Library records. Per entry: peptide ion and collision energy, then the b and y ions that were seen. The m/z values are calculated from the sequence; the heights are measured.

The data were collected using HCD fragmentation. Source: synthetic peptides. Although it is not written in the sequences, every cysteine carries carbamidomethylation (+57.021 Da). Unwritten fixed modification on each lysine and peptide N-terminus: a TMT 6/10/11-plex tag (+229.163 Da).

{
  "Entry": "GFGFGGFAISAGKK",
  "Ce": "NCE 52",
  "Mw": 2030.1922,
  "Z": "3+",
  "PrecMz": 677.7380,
  "mass": [287.192, 376.276, 395.781, 431.300, 434.260, 474.816, 491.282, 638.350, 695.371, 733.534, 752.393, 790.555, 861.592, 899.461, 948.624, 970.498, 1061.708, 1083.583, 1132.745],
  "rel_int": [100, 55, 3, 3, 47, 3, 82, 23, 34, 3, 67, 6, 4, 28, 5, 14, 1, 3, 2],
  "annotation": ["b1", "y1", "y3^2", "y4^2", "b2", "y5^2", "b3", "b4", "b5", "y2", "b6", "y3", "y4", "b7", "y5", "b8", "y6", "b9", "y7"]
}

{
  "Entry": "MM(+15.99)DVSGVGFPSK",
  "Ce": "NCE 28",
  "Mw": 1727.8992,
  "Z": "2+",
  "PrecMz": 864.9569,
  "mass": [361.211, 376.276, 463.308, 508.246, 560.361, 623.273, 707.429, 722.341, 764.450, 809.373, 863.519, 866.395, 920.540, 965.463, 1007.572, 1022.485, 1106.641, 1169.553, 1221.668, 1353.638, 1368.703],
  "rel_int": [20, 28, 3, 7, 100, 45, 10, 15, 43, 9, 8, 8, 22, 24, 30, 11, 38, 29, 6, 6, 5],
  "annotation": ["b1", "y1", "y2", "b2", "y3", "b3", "y4", "b4", "y5", "b5", "y6", "b6", "y7", "b7", "y8", "b8", "y9", "b9", "y10", "b11", "y11"]
}

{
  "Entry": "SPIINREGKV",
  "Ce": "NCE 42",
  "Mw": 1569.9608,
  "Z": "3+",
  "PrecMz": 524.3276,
  "mass": [118.086, 317.202, 409.258, 414.255, 455.787, 466.280, 475.344, 520.309, 522.822, 527.339, 532.366, 548.819, 579.364, 627.890, 640.423, 661.408, 754.466, 931.552, 1044.636, 1096.631],
  "rel_int": [2, 93, 7, 8, 13, 5, 10, 3, 7, 100, 52, 2, 7, 57, 24, 37, 9, 2, 2, 5],
  "annotation": ["y1", "b1", "y5^2", "b2", "b6^2", "y6^2", "y2", "b7^2", "y7^2", "b3", "y3", "b8^2", "y8^2", "y9^2", "b4", "y4", "b5", "y6", "y7", "b8"]
}